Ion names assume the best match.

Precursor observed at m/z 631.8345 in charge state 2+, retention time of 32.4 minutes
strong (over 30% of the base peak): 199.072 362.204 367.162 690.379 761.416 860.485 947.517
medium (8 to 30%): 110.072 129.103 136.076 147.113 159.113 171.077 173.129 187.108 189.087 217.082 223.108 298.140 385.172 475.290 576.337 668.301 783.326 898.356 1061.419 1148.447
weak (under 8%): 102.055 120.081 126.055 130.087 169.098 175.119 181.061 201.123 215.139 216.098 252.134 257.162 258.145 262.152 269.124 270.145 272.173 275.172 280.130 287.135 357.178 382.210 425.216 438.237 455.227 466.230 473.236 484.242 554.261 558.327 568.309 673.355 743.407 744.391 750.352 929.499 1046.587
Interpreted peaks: 147.113 y1 +K, 275.172 y2 +Q, 362.204 y3 +S, 475.290 y4 +I, 576.337 y5 +T, 690.379 y6 +N, 761.416 y7 +A, 860.485 y8 +V, 947.517 y9 +S, 1046.587 y10 +V, 217.082 b2 +ES, 129.103 y1-H2O, 130.087 y1-NH3, 257.162 y2-H2O, 258.145 y2-NH3, 558.327 y5-H2O, 673.355 y6-NH3, 743.407 y7-H2O, 744.391 y7-NH3, 929.499 y9-H2O, 199.072 b2-H2O, 298.140 b3-H2O, 385.172 b4-H2O, 484.242 b5-H2O, 102.055 a1, 189.087 a2, 159.113 internal-SV-CO, 169.098 internal-SV-H2O, 173.129 internal-IS-CO, 187.108 internal-SV, 201.123 internal-IS, 215.139 internal-TI, 216.098 internal-NT, 269.124 internal-ANT-H2O, 287.135 internal-ANT
Proposed peptide: ESVSVANTISQK
Confidence: 0.99
Precursor mass error: +2.4 ppm | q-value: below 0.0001 | Measured neutral mass: 1261.654 Da

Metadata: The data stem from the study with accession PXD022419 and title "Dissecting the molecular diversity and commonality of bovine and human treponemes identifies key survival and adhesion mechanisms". Sample details: organism: Treponema phagedenis; material: cell pellet. The proteins underwent trypsin digestion. Source instrument: Q Exactive.